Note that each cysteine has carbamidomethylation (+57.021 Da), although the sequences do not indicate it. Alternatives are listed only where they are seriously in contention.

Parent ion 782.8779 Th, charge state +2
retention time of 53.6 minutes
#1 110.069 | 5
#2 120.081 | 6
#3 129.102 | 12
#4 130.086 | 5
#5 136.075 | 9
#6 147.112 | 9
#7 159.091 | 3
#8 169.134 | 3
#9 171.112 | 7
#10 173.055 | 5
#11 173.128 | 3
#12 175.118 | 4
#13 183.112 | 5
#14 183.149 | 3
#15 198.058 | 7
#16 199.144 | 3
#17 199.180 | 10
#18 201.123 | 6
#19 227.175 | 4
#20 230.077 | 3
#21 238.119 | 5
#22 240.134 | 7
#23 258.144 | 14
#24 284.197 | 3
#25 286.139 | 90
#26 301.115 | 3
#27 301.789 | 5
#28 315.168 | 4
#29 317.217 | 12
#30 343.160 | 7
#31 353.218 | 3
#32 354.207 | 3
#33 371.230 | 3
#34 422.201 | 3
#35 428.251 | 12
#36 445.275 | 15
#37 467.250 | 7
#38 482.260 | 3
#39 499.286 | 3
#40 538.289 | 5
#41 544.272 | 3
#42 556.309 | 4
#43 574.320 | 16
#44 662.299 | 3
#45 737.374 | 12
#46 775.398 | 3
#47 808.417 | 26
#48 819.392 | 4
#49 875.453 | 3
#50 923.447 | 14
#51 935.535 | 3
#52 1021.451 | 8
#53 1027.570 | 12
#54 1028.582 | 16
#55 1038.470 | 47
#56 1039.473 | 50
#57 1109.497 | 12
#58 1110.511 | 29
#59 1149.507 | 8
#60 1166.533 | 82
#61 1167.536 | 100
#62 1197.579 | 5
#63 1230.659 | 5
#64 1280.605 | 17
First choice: GDLLGAN(+0.98)DAYEQGLK
Posterior probability: 99%
Chemical formula: C67H105N17O26 | Calculated monoisotopic mass: 1563.7417 Da | Precursor mass error: -0.3 ppm | Intensity explained: 73% | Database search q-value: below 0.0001 | Taxon: Sordaria macrospora | Observed mass: 1563.741 Da | Order not fixed by the main ion series: G1-D2, G13-L14
Matched peaks:
m/z 129.102: y1-H2O
m/z 130.086: y1-NH3
m/z 136.075: imm. Y
m/z 147.112: y1
m/z 171.112: LG internal
m/z 173.055: b2
m/z 199.180: LL-CO internal
m/z 227.175: LL internal
m/z 258.144: a3
m/z 284.197: LLG internal
m/z 286.139: b3
m/z 317.217: y3
m/z 428.251: y4-NH3
m/z 445.275: y4
m/z 556.309: y5-H2O
m/z 574.320: y5
m/z 737.374: y6
m/z 808.417: y7
m/z 923.447: y8
m/z 1021.451: y9-NH3
m/z 1038.470: y9
m/z 1039.473: y9 iso1
m/z 1109.497: y10
m/z 1149.507: y11-NH3
m/z 1166.533: y11
m/z 1167.536: y11 iso1

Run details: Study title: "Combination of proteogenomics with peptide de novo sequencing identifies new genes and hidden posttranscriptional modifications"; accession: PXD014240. Species sampled: Sordaria macrospora. The sample: strain: R19027 (wild type); genotype: wild type; genome: PRJNA391581; material: mycelium; time: 7 days; medium: BMM liquid medium; method: trypsin digestion, pH 8. Peptides were generated by digestion with trypsin.